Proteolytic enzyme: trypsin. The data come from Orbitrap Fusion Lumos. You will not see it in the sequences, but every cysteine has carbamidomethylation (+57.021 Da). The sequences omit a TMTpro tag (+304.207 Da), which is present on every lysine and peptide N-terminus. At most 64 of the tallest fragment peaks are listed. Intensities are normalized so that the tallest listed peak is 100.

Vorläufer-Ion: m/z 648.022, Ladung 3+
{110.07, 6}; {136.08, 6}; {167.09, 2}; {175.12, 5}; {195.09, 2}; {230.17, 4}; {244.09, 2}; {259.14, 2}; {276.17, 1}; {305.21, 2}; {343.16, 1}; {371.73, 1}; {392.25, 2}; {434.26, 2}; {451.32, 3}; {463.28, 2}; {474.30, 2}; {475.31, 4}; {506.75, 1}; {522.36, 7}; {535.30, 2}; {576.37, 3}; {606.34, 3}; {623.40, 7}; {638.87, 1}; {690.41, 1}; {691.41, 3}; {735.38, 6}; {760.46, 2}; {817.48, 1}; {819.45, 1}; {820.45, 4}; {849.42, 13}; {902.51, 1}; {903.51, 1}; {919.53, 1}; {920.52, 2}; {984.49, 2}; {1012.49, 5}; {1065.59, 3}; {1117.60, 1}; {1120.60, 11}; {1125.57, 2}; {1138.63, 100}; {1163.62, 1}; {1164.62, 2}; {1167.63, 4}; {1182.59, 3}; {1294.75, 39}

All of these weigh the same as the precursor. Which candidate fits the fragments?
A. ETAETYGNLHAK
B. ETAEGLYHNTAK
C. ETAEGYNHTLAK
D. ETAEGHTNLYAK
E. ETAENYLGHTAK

Candidate E, ETAENYLGHTAK.

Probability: 99%
Fragment assignments: b5 849.42; y2 522.36; y3 623.40; Imm-H 110.07; b4 735.38; Imm-Y 136.08; b6 1012.49; b3 606.34; y1 451.32; b8 1182.59; b1 434.26; b2 535.30; tag ion 305.21; b7 1125.57; a6 984.49; y4 760.46; y5 817.48; y4-18^2+ 371.73
Probable co-eluting peptide: SAINEVVTR (2+), giving y1 175.12; y2 276.17; b2 463.28; y4 474.30; b3 576.37; b4 690.41; b5 819.45